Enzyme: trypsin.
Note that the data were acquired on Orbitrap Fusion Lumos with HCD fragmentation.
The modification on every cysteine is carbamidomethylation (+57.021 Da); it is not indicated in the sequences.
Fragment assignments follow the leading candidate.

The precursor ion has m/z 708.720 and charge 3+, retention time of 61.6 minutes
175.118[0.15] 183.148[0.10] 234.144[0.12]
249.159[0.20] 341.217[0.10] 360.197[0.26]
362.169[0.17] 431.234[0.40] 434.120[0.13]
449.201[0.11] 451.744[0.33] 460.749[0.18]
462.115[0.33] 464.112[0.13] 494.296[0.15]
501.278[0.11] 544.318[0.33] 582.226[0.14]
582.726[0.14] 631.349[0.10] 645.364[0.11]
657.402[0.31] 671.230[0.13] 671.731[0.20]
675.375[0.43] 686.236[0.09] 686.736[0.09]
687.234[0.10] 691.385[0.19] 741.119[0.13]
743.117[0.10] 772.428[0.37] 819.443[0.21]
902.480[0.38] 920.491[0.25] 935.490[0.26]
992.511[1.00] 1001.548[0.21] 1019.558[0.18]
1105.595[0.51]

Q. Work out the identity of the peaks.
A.
  175.12 y1 +R
  360.20 y3 +GQ
  431.23 y4 +A
  544.32 y5 +L
  657.40 y6 +L
  772.43 y7 +D
  935.49 y8 +Y
  992.51 y9 +G
  1105.60 y10 +L
  691.39 b6
  819.44 b7 +Q
  920.49 b8 +T
  460.75 b8++
  1019.56 b9 +V
  902.48 b8-H2O
  451.74 b8-H2O++
  1001.55 b9-H2O
  501.28 b9-H2O++
  449.20 internal LGYD

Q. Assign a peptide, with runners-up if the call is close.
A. VVQHNLQTVLGYDLLAGQR
Posterior probability: 0.99
Lower-ranked matches: nothing close

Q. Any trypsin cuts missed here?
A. None.